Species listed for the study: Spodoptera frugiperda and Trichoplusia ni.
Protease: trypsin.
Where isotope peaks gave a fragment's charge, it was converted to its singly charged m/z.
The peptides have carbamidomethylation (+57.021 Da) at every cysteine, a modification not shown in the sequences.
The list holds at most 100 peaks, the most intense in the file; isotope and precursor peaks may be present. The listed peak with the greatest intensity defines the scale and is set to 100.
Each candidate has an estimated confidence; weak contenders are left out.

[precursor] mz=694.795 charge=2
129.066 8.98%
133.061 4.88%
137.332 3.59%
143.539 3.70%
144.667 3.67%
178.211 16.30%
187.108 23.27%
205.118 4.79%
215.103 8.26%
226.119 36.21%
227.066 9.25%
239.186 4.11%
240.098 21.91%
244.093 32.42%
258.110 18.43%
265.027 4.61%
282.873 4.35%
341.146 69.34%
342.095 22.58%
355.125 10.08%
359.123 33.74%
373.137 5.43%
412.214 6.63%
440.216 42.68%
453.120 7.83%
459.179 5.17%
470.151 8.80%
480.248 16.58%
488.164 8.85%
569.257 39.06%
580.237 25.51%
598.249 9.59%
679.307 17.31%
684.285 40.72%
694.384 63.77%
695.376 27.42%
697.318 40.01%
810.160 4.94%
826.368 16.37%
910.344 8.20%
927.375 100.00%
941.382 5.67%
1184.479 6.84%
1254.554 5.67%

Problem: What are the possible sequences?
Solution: EQPQDVEDQDVS (prob. 0.99)

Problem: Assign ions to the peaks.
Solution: 187.108 = y2-H2O; 205.118 = y2; 240.098 = b2-H2O; 258.110 = b2; 341.146 = PQD internal; 355.125 = EDQ-H2O internal; 359.123 = DQD internal; 373.137 = EDQ internal; 440.216 = PQDV internal; 488.164 = EDQD internal; 569.257 = PQDVE internal; 580.237 = b5-H2O; 598.249 = b5; 679.307 = b6-H2O; 684.285 = PQDVED internal; 697.318 = b6; 826.368 = b7; 941.382 = b8; 1184.479 = b10

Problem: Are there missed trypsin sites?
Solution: None.

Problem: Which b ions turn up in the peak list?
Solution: b2, b5, b6, b7, b8 and b10.

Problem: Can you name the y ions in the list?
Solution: y2.

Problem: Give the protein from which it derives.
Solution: 14-3-3 protein epsilon (LOC118274546, A0A2H1VA22, Spodoptera frugiperda), residues 251 to 262 (other genes whose proteins hold it: 1).